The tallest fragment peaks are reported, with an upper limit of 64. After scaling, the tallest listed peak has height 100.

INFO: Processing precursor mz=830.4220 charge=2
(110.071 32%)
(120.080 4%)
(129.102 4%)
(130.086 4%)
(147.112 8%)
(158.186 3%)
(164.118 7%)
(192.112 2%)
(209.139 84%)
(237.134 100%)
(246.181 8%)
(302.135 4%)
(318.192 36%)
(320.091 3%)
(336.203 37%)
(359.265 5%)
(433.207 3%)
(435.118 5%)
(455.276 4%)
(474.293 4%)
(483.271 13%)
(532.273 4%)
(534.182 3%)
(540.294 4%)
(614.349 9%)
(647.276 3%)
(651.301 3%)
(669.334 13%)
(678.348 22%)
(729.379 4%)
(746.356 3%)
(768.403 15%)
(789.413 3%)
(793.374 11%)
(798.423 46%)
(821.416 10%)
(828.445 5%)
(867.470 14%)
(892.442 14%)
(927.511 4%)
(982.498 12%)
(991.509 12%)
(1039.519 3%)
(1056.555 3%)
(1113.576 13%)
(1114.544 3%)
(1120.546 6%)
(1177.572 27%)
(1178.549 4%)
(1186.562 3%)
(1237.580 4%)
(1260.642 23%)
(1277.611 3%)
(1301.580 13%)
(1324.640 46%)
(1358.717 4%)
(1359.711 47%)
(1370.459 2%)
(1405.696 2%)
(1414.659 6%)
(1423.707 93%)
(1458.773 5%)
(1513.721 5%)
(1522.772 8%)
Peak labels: 147.112 y1, 246.181 y2, 359.265 y3, 474.293 y4, 678.348 y6, 793.374 y7, 892.442 y8, 991.509 y9, 1120.546 y10, 1177.572 y11, 1324.640 y12, 1423.707 y13, 1522.772 y14, 237.134 b2, 336.203 b3, 483.271 b4, 540.294 b5, 669.334 b6, 768.403 b7, 867.470 b8, 982.498 b9, 1039.519 b10, 1186.562 b11, 1301.580 b12, 651.301 b12++, 1414.659 b13, 1513.721 b14, 129.102 y1-H2O, 130.086 y1-NH3, 614.349 y6-CH4SO, 729.379 y7-CH4SO, 828.445 y8-CH4SO, 927.511 y9-CH4SO, 1056.555 y10-CH4SO, 1113.576 y11-CH4SO, 1260.642 y12-CH4SO, 1359.711 y13-CH4SO, 1405.696 y13-H2O, 1458.773 y14-CH4SO, 318.192 b3-H2O, 1237.580 b12-CH4SO, 209.139 a2, 455.276 a4, 798.423 precursor-CH4SO++, 821.416 precursor-H2O++, 320.091 int DGM[Oxidation], 433.207 int VFGE, 435.118 int DGM[Oxidation]D, 110.071 imm(H), 120.080 imm(F)
Likeliest peptide: HVVFGEVVDGM[Oxidation]DIVK, probability 0.99
Mods: oxidation on M11
Elemental formula: C74H118N18O23S
Error: -2.6 ppm
Explained intensity: 95%
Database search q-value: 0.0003
Residues the ladder does not order: none

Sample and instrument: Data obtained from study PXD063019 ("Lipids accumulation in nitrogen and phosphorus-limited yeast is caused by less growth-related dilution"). Species in the dataset: Yarrowia lipolytica and Rhodotorula toruloides. Sample conditions: strain: IFO0880; material: cells; method: label-free data-dependent acquisition, Orbitrap Fusion Lumos. Digestion protease: trypsin. The fragmentation method was HCD.